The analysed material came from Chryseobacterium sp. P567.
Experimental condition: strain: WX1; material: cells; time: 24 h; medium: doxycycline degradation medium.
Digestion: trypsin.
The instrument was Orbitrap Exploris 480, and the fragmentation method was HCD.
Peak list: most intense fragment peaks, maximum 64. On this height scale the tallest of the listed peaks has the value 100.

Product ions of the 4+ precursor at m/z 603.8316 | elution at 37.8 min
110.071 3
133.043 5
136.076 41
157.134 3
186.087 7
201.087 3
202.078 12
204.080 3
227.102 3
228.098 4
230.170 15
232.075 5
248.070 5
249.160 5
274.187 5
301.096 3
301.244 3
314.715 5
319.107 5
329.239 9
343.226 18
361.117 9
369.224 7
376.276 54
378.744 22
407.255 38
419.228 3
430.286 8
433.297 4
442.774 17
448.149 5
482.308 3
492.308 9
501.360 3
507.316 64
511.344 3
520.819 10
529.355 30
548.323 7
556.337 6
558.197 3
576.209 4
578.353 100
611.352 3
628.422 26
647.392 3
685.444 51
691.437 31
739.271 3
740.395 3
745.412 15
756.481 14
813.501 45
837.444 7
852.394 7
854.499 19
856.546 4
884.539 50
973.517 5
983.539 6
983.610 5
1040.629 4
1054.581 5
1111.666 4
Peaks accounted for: imm(C(cam)) at 133.043, imm(Y) at 136.076, internal GAG at 186.087, internal AE at 201.087, internal C[Carbamidomethyl]A-CO at 204.080, cleaved tag at 230.170, internal C[Carbamidomethyl]A at 232.075, internal SC[Carbamidomethyl] at 248.070, internal ASC[Carbamidomethyl]-H2O at 301.096, a1 at 301.244, internal ASC[Carbamidomethyl] at 319.107, b1 at 329.239, internal C[Carbamidomethyl]AE at 361.117, y1 at 376.276, b2 at 430.286, internal SC[Carbamidomethyl]AE at 448.149, a3 at 501.360, y2 at 507.316, b3-H2O at 511.344, b3 at 529.355, y3 at 578.353, b4 at 628.422, b5 at 685.444, y4 at 691.437, b6 at 756.481, b7 at 813.501, y5 at 854.499, a8 at 856.546, b8 at 884.539, y6 at 983.539, b9 at 983.610, b10 at 1040.629, y7 at 1054.581, b11 at 1111.666
Candidate: [TMT6plex]-VTVVGAGAVGASC[Carbamidomethyl]AEYIAMK[TMT6plex] - confident
Modifications: a TMT 6/10/11-plex tag on the N-terminus, carbamidomethylation on C13 and a TMT 6/10/11-plex tag on K20; Calculated mass: 2411.2958 Da; Explained intensity: 73%; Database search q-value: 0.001